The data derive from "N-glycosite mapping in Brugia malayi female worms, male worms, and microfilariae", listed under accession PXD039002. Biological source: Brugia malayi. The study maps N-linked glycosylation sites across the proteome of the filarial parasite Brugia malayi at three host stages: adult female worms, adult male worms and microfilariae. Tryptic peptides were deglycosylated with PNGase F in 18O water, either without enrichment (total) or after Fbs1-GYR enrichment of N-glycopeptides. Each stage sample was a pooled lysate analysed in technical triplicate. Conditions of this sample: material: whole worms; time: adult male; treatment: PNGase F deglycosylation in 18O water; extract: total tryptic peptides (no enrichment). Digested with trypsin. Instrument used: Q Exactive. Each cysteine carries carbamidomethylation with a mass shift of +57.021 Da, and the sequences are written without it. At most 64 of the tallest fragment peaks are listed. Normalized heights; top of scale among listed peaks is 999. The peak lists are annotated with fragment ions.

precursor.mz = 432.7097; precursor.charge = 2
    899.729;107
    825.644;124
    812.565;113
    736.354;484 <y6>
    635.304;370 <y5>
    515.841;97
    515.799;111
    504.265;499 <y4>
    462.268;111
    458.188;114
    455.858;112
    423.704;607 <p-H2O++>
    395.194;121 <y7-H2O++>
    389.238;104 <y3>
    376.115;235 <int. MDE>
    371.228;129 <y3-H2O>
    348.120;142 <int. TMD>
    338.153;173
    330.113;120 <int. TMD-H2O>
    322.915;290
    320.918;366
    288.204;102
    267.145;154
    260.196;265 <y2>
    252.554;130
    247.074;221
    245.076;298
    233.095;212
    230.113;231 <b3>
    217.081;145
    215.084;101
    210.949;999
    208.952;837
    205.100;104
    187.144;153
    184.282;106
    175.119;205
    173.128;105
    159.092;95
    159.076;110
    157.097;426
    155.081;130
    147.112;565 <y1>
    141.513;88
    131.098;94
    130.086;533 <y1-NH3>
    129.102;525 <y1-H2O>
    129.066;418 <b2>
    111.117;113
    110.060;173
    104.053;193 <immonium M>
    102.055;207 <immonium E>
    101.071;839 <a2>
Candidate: GATMDEIK (0.99)
Share of listed intensity explained: 49%
Bonds covered: 6 of 7
Precursor neutral mass: 863.405 Da